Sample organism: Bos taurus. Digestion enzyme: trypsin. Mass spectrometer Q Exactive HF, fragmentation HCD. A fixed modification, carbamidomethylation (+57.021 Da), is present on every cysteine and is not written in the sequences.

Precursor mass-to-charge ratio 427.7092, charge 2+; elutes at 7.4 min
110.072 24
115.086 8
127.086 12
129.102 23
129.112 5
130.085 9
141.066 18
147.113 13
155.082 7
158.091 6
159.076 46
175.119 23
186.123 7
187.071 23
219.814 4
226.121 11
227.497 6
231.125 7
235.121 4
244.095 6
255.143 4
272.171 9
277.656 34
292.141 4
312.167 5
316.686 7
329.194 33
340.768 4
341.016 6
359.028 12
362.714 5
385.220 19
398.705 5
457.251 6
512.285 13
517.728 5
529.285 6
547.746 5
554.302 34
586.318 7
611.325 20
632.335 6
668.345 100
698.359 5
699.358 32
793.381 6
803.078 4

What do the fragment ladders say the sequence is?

The precursor has m/z 427.7092 and charge 2+, which gives a neutral mass of 853.404 Da.

Starting from water plus a proton (19.018), the y series reads from the C-terminus:
y1 175.119: +156.101 = R
y2 272.171: +97.052 = P
y3 329.194: +57.023 = G
y4 457.251: +128.057 = Q
y5 554.302: +97.051 = P
y6 611.325: +57.023 = G
y7 668.345: +57.020 = G
Step from the last y ion to MH+: 186.07 = tentatively W, or A + D, or E + G, order unknown

Beginning at a proton (1.007), read the b ions from the N-terminus:
b 187.071: +186.064 = tentatively W, or A + D, or E + G, order unknown
b 244.095: +57.024 = G

The steps fix [186.064]GGPQGPR, where a mass stands for residues that they leave open.

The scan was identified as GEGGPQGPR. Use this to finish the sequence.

186.064: GE, 186.064 by calculation
Whole peptide: calculated 853.404 Da, measured 853.404.

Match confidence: 0.99
Matched peaks: 127.086 [int. GP-28] | 129.112 [immonium R] | 155.082 [int. GP] | 158.091 [y1-17] | 159.076 [a2] | 175.119 [y1] | 187.071 [b2] | 244.095 [b3] | 255.143 [y2-17] | 272.171 [y2] | 277.656 [y5^2] | 312.167 [y3-17] | 329.194 [y3] | 457.251 [y4] | 554.302 [y5] | 611.325 [y6] | 668.345 [y7]